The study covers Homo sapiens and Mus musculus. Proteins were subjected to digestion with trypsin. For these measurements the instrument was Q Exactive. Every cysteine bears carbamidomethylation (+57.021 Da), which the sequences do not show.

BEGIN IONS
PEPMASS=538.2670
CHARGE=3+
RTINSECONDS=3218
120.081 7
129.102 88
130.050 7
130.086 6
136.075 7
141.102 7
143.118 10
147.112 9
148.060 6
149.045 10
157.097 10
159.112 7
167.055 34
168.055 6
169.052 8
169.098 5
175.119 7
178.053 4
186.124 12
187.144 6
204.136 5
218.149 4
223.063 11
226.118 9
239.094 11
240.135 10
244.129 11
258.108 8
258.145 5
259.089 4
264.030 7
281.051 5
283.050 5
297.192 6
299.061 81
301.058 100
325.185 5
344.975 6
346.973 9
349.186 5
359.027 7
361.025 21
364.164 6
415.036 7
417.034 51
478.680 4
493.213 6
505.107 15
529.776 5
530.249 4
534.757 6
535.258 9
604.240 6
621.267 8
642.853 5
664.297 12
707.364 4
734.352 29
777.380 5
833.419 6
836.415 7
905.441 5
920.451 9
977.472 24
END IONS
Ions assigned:
186.124,b2
664.297,y5
535.258,y4
258.108,y2-18
836.415,b7
136.075,imm(Y)
130.050,y1-18
148.060,y1
349.186,b3
169.098,b2-17
777.380,y6
259.089,y2-17
Best match: GKYKEETIEKMQE (90%)
Modified residues: none
Molecular formula: C69H113N17O25S
Explained intensity: 10%
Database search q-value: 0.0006